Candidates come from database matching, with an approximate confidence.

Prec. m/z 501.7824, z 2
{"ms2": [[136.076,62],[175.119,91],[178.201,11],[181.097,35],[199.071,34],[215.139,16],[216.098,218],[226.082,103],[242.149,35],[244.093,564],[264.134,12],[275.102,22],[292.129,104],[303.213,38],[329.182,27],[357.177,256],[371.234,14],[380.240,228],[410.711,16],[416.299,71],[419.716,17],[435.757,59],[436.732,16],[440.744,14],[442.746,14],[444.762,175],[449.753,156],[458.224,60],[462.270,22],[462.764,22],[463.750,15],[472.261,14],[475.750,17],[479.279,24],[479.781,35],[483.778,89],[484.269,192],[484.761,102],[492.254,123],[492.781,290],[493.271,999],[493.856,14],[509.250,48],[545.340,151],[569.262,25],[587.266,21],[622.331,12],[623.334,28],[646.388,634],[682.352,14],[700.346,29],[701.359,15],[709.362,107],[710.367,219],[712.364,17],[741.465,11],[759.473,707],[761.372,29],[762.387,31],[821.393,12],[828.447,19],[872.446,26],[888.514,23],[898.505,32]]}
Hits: {"NELTELKR": "99%"}
PTMs: none
Calculated mass: 1001.5506 Da
Matched intensity: 73%
Interpreted peaks: y1 175.12 | internal LT 215.14 | a2 216.10 | b2-H2O 226.08 | b2 244.09 | y2 303.21 | a3 329.18 | b3 357.18 | y6-H2O²⁺ 371.23 | y6²⁺ 380.24 | y3 416.30 | y7-H2O²⁺ 435.76 | y7²⁺ 444.76 | b4 458.22 | p-H2O²⁺ 492.78 | p-NH3²⁺ 493.27 | y4 545.34 | b5-H2O 569.26 | b5 587.27 | y5 646.39 | b6 700.35 | y6-H2O 741.47 | y6 759.47 | b7 828.45 | y7 888.51

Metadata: Experimental condition: run type: standard. Note that fragmentation was by HCD. Material: synthetic peptides.